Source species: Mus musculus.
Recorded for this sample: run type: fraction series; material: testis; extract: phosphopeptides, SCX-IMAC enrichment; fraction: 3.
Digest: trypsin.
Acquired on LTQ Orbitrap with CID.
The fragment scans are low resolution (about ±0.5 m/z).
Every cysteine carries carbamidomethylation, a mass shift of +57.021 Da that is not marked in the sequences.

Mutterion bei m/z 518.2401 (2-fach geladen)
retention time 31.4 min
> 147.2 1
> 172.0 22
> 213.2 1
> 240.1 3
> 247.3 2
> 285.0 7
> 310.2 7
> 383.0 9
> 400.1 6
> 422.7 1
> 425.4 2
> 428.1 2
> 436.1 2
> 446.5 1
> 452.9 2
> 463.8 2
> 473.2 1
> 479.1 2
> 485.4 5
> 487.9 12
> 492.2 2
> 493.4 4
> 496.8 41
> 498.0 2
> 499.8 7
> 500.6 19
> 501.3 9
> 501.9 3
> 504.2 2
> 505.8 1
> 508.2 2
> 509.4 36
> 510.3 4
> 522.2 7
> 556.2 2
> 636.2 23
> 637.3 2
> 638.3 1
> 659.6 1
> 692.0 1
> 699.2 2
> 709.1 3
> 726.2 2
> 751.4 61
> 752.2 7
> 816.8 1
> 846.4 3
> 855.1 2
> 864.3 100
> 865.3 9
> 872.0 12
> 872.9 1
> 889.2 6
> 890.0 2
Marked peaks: 172.0 b1; 285.0 b2; 310.2 y2; 383.0 b3-NH3; 400.1 b3; 509.4 precursor-H2O++; 522.2 y4; 636.2 y5; 637.3 y5 isotope; 709.1 b6-NH3; 726.2 b6; 751.4 y6; 752.2 y6 isotope; 846.4 y7-H2O; 864.3 y7; 865.3 y7 isotope; 889.2 b7; 890.0 b7 isotope
Shortlist:
- [Carbamyl]-QIDNPDYK (confidence 80%)
- something else (confidence 20%)
Precursor neutral mass: 1034.466 Da